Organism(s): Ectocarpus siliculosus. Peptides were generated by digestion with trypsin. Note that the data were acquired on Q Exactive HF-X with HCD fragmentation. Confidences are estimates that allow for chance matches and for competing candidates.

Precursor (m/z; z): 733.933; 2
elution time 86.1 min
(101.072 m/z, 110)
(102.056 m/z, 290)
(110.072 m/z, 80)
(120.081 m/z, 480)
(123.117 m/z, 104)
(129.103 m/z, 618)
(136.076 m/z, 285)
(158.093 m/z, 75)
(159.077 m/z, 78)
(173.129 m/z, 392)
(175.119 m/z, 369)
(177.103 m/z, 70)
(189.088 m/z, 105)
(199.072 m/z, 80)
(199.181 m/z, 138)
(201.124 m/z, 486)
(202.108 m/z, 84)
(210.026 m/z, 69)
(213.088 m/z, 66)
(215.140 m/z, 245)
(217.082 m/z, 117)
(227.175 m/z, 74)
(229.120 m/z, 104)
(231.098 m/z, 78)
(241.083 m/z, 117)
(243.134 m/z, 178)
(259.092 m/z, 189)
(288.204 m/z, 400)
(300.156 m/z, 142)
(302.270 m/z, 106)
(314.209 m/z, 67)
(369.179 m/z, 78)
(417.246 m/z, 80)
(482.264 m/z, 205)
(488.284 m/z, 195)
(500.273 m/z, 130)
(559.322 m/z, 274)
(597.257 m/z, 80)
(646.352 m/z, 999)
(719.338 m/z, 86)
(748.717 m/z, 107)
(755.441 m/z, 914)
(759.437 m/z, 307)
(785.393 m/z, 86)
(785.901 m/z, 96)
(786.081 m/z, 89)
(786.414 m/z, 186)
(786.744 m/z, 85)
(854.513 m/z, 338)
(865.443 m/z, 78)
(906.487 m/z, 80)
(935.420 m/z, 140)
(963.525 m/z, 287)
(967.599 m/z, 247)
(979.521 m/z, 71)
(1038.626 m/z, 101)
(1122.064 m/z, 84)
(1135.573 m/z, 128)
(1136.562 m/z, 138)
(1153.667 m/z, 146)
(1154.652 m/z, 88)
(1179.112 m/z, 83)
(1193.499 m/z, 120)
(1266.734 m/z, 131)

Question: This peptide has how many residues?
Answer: The peptide has 14 residues.

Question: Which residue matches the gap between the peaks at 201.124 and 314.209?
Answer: Gap: 113.085 | Match: leucine or isoleucine (L/I) | Residue mass: 113.084

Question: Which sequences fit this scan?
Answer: TVLDAIVPAAEVLR
Reliability: very high
Alternative assignments: -

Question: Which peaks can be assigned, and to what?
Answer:
imm E 102.056
y1-NH3 158.093
a2 173.129
y1 175.119
b2 201.124
y2 288.204
LDA internal 300.156
b3 314.209
PAAE internal 369.179
b5-H2O 482.264
b5 500.273
y7 755.441
y8 854.513
y9 967.599
y10 1038.626
y11 1153.667
y12 1266.734

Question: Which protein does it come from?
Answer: Dihydroxyacetone/glycerone kinase (Esi_0053_0045, D8LPQ9), residues 551 to 564.

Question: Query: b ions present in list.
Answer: b2, b3 and b5.

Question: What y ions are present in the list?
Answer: y1, y2, y7, y8, y9, y10, y11 and y12.

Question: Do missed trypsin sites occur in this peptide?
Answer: None present.